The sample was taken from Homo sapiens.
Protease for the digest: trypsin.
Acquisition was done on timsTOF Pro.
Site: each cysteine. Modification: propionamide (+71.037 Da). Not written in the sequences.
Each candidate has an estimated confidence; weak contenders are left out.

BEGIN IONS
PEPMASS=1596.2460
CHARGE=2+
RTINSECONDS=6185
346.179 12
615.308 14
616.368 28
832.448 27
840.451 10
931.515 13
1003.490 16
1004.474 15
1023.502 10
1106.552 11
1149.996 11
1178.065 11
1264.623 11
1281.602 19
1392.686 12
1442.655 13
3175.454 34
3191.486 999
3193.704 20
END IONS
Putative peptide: SEEMTLAQLFLQSEAAYCCVSELGELGK
Estimated confidence: 0.60
Lower-ranked matches: -
Neutral mass: 3190.477 Da
Identified fragments: {"y6": 616.368, "y8": 832.448, "y9": 931.515, "y12": 1442.655, "b9": 1003.490}